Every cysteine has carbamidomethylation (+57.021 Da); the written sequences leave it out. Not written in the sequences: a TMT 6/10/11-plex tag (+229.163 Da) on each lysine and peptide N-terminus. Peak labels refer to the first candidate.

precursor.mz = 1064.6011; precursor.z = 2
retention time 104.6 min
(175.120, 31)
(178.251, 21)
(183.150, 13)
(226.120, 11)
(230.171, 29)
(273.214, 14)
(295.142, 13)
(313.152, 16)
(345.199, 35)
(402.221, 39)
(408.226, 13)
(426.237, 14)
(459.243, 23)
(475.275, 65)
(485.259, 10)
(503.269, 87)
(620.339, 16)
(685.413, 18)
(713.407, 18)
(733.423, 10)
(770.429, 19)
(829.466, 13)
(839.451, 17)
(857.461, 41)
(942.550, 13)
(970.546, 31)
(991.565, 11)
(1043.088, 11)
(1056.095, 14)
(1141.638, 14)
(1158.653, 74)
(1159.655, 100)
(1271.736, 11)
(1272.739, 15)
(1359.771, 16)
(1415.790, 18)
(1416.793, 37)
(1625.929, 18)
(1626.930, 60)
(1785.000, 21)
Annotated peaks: y1+ +R = 175.120, y6+ = 620.339, y7+ +I = 733.423, y12+ = 1158.653, y13+ +L = 1271.736, y15+ +GS = 1415.790, y17+ +PL = 1625.929, b1+ +D = 345.199, b2+ +G = 402.221, b3+ +T = 503.269, b5+ +PL = 713.407, b6+ +G = 770.429, b7+ +S = 857.461, b8+ +L = 970.546, b3-H2O+ = 485.259, b7-H2O+ = 839.451, a3+ = 475.275, a5+ = 685.413, a7+ = 829.466, a8+ = 942.550, prec-NH3++ = 1056.095, PAG internal = 226.120, PAGS internal = 313.152, PAGSI internal = 426.237, tag ion = 230.171, y12+ isotope = 1159.655, y13+ isotope = 1272.739
Putative IDs:
1. DGTPLGSLPAGSIIGTSSLR (0.99)
Error: +6.5 ppm | Explained intensity: 75% | Bond coverage: 10 of 19 | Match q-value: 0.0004 | Protein: Porphobilinogen deaminase (hemC, B8G2M2) | Protein positions: 110-129 | Species: Desulfitobacterium hafniense | Stretches of unproven order: P4-L5, P9-I13, G15-L19

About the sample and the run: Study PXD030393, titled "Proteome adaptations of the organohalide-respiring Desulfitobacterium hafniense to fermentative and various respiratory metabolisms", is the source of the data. Taxonomy: Desulfitobacterium hafniense DCB-2. Conditions of this sample: strain: DCB-2; material: cells; extract: OFF-Gel peptide fraction; fraction: 06. The proteins underwent trypsin digestion. Instrument: Orbitrap Fusion Lumos; fragmentation: HCD.